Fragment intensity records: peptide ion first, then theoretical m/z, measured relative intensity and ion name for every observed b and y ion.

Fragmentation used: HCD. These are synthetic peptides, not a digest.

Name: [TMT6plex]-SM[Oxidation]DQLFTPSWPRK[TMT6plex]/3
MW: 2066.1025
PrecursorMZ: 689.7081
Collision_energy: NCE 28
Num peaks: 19
315.218 10 y3 2+
317.202 9 b1
376.276 13 y1
408.258 7 y4 2+
464.238 3 b2
500.301 40 y6 2+
550.824 15 y7 2+
579.265 47 b3
624.359 15 y8 2+
680.901 16 y9 2+
707.323 11 b4
744.930 100 y10 2+
802.443 11 y11 2+
820.407 13 b5
875.961 5 y12 2+
967.476 8 b6
999.594 16 y6
1068.523 8 b7
1100.641 7 y7

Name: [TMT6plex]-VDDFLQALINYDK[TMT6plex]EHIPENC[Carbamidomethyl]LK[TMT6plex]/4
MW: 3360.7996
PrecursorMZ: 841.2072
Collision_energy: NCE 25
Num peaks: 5
495.268 43 y6 2+
754.072 29 b15 3+
791.767 100 b16 3+
989.529 71 y6
1187.146 29 b16 2+

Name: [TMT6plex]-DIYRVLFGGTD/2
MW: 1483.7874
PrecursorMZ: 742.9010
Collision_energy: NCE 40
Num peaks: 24
134.045 12 y1
235.092 42 y2
292.114 6 y3
345.197 100 b1
349.135 5 y4
438.761 15 b5 2+
458.281 72 b2
495.303 22 b6 2+
496.204 10 y5
568.837 13 b7 2+
597.348 15 b8 2+
609.288 4 y6
621.345 41 b3
625.858 22 b9 2+
676.382 13 b10 2+
708.356 1 y7
777.446 9 b4
864.457 10 y8
876.514 4 b5
989.598 6 b6
1027.521 17 y9
1140.605 63 y10
1193.688 3 b8
1250.709 3 b9

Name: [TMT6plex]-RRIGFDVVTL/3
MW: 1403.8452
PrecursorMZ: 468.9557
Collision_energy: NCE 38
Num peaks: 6
132.102 9 y1
233.150 10 y2
430.277 2 b5 2+
487.790 100 b6 2+
537.325 18 b7 2+
586.859 5 b8 2+

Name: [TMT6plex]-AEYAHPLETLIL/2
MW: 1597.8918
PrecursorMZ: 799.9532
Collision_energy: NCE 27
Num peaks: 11
245.186 1 y2
449.735 2 b6 2+
506.277 10 b7 2+
570.798 32 b8 2+
621.322 54 b9 2+
664.350 16 b4
677.864 98 b10 2+
734.406 100 b11 2+
798.497 8 y7
801.409 25 b5
1011.546 1 b7

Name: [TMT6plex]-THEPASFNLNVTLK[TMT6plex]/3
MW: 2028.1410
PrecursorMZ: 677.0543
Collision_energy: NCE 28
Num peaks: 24
299.163 2 b3 2+
347.690 4 b4 2+
376.276 38 y1
383.208 12 b5 2+
426.724 13 b6 2+
468.277 6 b2
489.360 41 y2
500.258 9 b7 2+
557.280 94 b8 2+
590.407 100 y3
597.319 29 b3
613.822 68 b9 2+
670.843 76 b10 2+
689.476 32 y4
720.378 38 b11 2+
765.409 10 b5
770.901 5 b12 2+
803.519 38 y5
852.441 7 b6
916.603 8 y6
999.510 5 b7
1030.646 3 y7
1113.553 7 b8
1226.637 3 b9

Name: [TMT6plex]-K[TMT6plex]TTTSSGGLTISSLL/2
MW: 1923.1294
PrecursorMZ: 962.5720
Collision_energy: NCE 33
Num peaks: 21
245.186 5 y2
332.218 1 y3
419.250 1 y4
561.332 3 b7 2+
587.428 4 b1
589.843 18 b8 2+
646.385 41 b9 2+
696.909 100 b10 2+
753.451 33 b11 2+
789.523 1 b3
796.967 35 b12 2+
840.483 12 b13 2+
890.571 2 b4
897.025 5 b14 2+
977.603 2 b5
1064.635 2 b6
1121.657 2 b7
1178.678 4 b8
1291.762 6 b9
1392.810 5 b10
1505.894 2 b11

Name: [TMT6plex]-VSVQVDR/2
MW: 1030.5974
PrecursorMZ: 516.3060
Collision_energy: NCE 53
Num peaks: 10
175.119 100 y1
290.146 6 y2
329.239 27 b1
389.214 3 y3
416.271 49 b2
515.339 16 b3
517.273 2 y4
616.341 1 y5
643.398 6 b4
703.373 3 y6